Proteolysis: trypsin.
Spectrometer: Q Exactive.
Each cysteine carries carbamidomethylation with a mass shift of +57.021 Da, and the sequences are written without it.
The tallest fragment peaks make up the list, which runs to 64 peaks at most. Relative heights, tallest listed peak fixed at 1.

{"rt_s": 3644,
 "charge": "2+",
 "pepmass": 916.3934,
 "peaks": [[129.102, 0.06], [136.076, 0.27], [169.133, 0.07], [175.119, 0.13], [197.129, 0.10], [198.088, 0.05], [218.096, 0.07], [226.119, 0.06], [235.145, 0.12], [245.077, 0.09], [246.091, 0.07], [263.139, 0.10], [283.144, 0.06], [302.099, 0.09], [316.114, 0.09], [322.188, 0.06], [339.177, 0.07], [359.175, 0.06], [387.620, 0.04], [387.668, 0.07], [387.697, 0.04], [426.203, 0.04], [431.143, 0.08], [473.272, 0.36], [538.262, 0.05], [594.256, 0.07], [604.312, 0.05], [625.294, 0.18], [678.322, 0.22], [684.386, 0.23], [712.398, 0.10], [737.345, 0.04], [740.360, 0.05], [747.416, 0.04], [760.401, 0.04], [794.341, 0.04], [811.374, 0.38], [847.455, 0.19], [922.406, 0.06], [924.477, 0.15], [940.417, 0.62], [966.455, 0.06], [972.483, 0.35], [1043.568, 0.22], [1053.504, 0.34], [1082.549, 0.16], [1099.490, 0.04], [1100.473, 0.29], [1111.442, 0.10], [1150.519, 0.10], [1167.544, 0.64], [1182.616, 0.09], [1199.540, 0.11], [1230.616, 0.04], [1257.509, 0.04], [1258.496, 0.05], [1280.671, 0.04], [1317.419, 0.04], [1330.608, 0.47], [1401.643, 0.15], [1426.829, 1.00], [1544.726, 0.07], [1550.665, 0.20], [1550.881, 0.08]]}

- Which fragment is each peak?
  {"Imm-Y": 136.08, "y(1)": 175.12, "b(3)": 302.10, "int(DEA)": 316.11, "y(2)": 322.19, "b(4)": 431.14, "y(4)": 538.26, "y(5)": 625.29, "y(6)-NH3": 794.34, "y(6)": 811.37, "y(7)-H2O": 922.41, "y(7)": 940.42, "y(8)": 1053.50, "y(9)-NH3": 1150.52, "y(9)": 1167.54, "y(10)": 1330.61, "y(11)": 1401.64}

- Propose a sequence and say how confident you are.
  ADDEAYNIEWSSEFR (99%)

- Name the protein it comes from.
  Selenate reductase (FUT82_13445, A0AAE6IV61, Treponema phagedenis), residues 100 to 114; number of other genes with the same peptide: 1.

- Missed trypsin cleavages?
  There are none.

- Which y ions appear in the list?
  y1, y2, y4, y5, y6, y7, y8, y9, y10 and y11.

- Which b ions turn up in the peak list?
  b3 and b4.